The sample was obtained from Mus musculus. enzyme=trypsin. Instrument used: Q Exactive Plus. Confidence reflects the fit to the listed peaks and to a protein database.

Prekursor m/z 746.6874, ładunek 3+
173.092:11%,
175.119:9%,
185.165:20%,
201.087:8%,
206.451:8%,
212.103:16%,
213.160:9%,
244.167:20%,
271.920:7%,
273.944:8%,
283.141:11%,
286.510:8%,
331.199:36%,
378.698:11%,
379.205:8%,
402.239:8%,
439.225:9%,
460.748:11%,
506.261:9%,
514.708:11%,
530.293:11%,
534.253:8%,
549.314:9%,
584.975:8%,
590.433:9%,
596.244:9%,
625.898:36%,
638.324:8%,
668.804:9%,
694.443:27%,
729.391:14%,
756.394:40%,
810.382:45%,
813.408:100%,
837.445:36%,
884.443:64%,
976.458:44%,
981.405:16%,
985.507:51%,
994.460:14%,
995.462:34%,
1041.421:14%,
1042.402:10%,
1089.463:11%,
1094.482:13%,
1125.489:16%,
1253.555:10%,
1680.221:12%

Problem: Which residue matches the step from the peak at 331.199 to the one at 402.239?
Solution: Observed 71.040, residue mass 71.037, matched to alanine (A).

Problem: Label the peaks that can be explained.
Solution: 244.17 y2 +PK, 331.20 y3 +S, 402.24 y4 +A, 530.29 y5 +Q, 756.39 y7 +PE, 378.70 y7++, 813.41 y8 +G, 884.44 y9 +A, 985.51 y10 +T, 213.16 b2 +VL, 638.32 b6, 810.38 b8 +GD, 994.46 b10 +PS, 1125.49 b11 +M, 1253.56 b12 +Q, 976.46 b10-H2O, 668.80 b13-H2O++, 185.17 a2, 173.09 internal TA

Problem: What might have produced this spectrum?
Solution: VLSSNHGDPSMQTAGPEQASPK
Est. probability: 99%
Close rivals: none found

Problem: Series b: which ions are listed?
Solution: b2, b6, b8, b10, b11 and b12.

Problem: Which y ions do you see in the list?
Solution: y2, y3, y4, y5, y7, y8, y9 and y10.

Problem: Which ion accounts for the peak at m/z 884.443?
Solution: m/z: 884.443 | Ion: y9 | Description: the last 9 residues (AGPEQASPK), charge 1+